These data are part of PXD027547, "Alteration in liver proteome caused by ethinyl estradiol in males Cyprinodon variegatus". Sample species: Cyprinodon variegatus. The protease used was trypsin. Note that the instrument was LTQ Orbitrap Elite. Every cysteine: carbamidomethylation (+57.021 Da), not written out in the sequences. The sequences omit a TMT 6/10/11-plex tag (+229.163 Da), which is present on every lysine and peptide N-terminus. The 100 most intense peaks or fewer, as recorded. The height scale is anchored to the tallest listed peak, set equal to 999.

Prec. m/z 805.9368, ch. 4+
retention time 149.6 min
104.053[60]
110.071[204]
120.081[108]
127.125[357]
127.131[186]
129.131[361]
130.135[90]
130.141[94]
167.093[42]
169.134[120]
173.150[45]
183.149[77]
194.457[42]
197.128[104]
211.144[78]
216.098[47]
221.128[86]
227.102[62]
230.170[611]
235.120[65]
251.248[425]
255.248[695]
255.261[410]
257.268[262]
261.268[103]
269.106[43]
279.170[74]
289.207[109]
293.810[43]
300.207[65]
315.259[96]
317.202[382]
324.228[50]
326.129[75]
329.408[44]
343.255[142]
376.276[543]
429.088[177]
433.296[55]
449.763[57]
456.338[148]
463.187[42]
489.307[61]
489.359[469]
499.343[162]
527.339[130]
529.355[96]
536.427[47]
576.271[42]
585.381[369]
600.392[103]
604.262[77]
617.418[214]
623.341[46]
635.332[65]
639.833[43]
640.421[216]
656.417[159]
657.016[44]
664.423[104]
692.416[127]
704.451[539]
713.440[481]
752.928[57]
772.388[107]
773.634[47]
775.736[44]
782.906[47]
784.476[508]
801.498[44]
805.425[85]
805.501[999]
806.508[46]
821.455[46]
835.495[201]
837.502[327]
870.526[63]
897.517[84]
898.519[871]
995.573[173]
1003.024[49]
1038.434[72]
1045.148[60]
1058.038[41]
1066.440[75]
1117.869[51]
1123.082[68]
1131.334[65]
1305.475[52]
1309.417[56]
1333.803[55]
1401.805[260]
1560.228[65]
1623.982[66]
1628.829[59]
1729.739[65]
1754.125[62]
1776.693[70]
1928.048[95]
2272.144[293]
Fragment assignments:
| m/z | ion |
|---|---|
| 104.053 | imm M |
| 110.071 | imm H |
| 120.081 | imm F |
| 127.125 | reporter ion |
| 127.131 | reporter ion |
| 129.131 | reporter ion |
| 130.135 | reporter ion |
| 130.141 | reporter ion |
| 169.134 | int. PV-CO |
| 197.128 | int. PV |
| 216.098 | int. SQ |
| 227.102 | int. PE |
| 230.170 | whole tag |
| 235.120 | int. HP |
| 269.106 | int. HM |
| 315.259 | a1 |
| 326.129 | int. GHM |
| 343.255 | b1 |
| 376.276 | y1 |
| 456.338 | b2 |
| 463.187 | int. GHMH |
| 489.359 | y2 |
| 585.381 | b3 |
| 600.392 | y3-NH3 |
| 604.262 | int. PETFE |
| 617.418 | y3 |
| 635.332 | int. PVIGHM |
| 656.417 | b4 |
| 704.451 | y4 |
| 713.440 | b5 |
| 784.476 | b6 |
| 835.495 | y5 |
| 870.526 | a7 |
| 898.519 | b7 |
| 995.573 | b8 |
| 1401.805 | b12 |
Top hit: ILEAGANPVIGHMHPETFEIMSQIK, probability 0.99
Calculated monoisotopic mass: 3219.7190 Da
Precursor error: -0.3 ppm
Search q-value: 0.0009
Stretches of unproven order: V9-H12, M13-I20